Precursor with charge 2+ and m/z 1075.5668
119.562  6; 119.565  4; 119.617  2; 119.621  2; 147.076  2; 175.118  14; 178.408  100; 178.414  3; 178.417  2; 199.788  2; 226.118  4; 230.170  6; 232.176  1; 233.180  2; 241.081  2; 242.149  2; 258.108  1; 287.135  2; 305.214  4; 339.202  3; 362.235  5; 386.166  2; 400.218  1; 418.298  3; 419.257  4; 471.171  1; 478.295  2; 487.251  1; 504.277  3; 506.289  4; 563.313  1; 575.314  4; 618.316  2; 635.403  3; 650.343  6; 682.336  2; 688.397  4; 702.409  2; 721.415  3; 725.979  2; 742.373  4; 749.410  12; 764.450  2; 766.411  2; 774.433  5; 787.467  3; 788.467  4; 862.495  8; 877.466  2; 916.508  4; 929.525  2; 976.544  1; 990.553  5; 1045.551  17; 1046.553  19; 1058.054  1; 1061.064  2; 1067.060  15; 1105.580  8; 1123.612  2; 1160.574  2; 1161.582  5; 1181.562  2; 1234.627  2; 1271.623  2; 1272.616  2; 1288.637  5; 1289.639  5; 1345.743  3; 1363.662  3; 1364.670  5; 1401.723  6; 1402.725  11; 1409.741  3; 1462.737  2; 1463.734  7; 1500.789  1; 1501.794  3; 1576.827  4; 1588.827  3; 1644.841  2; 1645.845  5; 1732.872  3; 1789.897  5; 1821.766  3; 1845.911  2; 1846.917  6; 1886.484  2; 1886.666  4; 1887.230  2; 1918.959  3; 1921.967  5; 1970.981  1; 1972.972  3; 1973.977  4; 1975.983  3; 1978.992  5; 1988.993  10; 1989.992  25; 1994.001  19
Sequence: [TMTpro]-GGSGSVLQDEEVLASLER (99%)
Formula: C84[13C]7H153N23[15N]2O34
Matched intensity: 34%
Organism: Homo sapiens
Measured neutral mass: 2149.119 Da
Annotation: 175.12 y1, 504.28 y4, 575.31 y5, 688.40 y6, 787.47 y7, 916.51 y8, 1045.55 y9, 1160.57 y10, 1288.64 y11, 1401.72 y12, 1500.79 y13, 1644.84 y15, 362.24 b1, 419.26 b2, 506.29 b3, 563.31 b4, 650.34 b5, 749.41 b6, 862.50 b7, 990.55 b8, 1105.58 b9, 1234.63 b10, 1363.66 b11, 1462.74 b12, 287.14 y2-NH3, 400.22 y3-NH3, 487.25 y4-NH3, 478.30 a3, 721.42 a6, 1067.06 prec-NH3^2, 305.21 whole tag, 1046.55 y9+i, 1289.64 y11+i

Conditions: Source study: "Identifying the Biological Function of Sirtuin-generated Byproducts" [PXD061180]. Sample organism: Homo sapiens. The protease used was trypsin. The peptide ions were fragmented by HCD; the mass spectrometer was Orbitrap Fusion Lumos.